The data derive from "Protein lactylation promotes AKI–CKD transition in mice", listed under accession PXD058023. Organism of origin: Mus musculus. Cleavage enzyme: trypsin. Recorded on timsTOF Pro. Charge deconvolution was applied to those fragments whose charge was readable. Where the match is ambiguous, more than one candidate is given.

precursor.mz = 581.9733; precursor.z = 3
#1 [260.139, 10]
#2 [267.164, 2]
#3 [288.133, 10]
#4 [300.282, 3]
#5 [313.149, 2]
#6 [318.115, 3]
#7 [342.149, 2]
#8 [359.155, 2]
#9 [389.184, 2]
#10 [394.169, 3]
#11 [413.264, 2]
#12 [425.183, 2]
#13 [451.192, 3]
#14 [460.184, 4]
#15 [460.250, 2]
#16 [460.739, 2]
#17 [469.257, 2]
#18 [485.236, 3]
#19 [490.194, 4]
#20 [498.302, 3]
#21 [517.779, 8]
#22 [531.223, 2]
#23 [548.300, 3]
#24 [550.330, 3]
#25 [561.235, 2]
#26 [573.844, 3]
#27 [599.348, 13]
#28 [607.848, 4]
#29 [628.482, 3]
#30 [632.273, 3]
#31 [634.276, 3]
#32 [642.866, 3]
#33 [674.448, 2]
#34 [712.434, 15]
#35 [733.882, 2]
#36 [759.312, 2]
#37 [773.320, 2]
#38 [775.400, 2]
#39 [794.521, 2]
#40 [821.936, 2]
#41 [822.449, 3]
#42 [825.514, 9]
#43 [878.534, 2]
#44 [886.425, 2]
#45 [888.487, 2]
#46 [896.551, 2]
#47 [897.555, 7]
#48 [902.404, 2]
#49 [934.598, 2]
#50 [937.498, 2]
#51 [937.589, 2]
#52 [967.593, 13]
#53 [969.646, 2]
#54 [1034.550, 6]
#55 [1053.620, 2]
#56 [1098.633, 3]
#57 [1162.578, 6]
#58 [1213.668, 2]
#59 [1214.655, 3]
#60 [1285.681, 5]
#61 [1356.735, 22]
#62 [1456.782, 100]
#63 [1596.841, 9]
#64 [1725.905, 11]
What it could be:
1. TWTAADMAALITK[+86.0368]HK [90%]
Modifications: hydroxyisobutyrylation on K13
Elemental formula: C78H126N20O23S
Precursor mass error: -2.6 ppm
Cleavages seen: 11 of 14
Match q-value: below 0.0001
Observed mass: 1742.898 Da
Fragment matches:
#1 [260.139, 10] = a2
#2 [267.164, 2] = n/a
#3 [288.133, 10] = b2
#4 [300.282, 3] = n/a
#5 [313.149, 2] = n/a
#6 [318.115, 3] = n/a
#7 [342.149, 2] = n/a
#8 [359.155, 2] = internal-TAAD
#9 [389.184, 2] = b3
#10 [394.169, 3] = n/a
#11 [413.264, 2] = y6++
#12 [425.183, 2] = n/a
#13 [451.192, 3] = n/a
#14 [460.184, 4] = n/a
#15 [460.250, 2] = n/a
#16 [460.739, 2] = n/a
#17 [469.257, 2] = n/a
#18 [485.236, 3] = n/a
#19 [490.194, 4] = n/a
#20 [498.302, 3] = y3
#21 [517.779, 8] = n/a
#22 [531.223, 2] = n/a
#23 [548.300, 3] = n/a
#24 [550.330, 3] = n/a
#25 [561.235, 2] = n/a
#26 [573.844, 3] = n/a
#27 [599.348, 13] = y4
#28 [607.848, 4] = n/a
#29 [628.482, 3] = n/a
#30 [632.273, 3] = n/a
#31 [634.276, 3] = n/a
#32 [642.866, 3] = n/a
#33 [674.448, 2] = n/a
#34 [712.434, 15] = y5
#35 [733.882, 2] = n/a
#36 [759.312, 2] = b7-H2O
#37 [773.320, 2] = n/a
#38 [775.400, 2] = n/a
#39 [794.521, 2] = n/a
#40 [821.936, 2] = y14++
#41 [822.449, 3] = n/a
#42 [825.514, 9] = y6
#43 [878.534, 2] = y7-H2O
#44 [886.425, 2] = n/a
#45 [888.487, 2] = n/a
#46 [896.551, 2] = y7
#47 [897.555, 7] = n/a
#48 [902.404, 2] = n/a
#49 [934.598, 2] = n/a
#50 [937.498, 2] = n/a
#51 [937.589, 2] = n/a
#52 [967.593, 13] = y8
#53 [969.646, 2] = n/a
#54 [1034.550, 6] = n/a
#55 [1053.620, 2] = n/a
#56 [1098.633, 3] = y9
#57 [1162.578, 6] = n/a
#58 [1213.668, 2] = y10
#59 [1214.655, 3] = n/a
#60 [1285.681, 5] = n/a
#61 [1356.735, 22] = n/a
#62 [1456.782, 100] = y13
#63 [1596.841, 9] = n/a
#64 [1725.905, 11] = n/a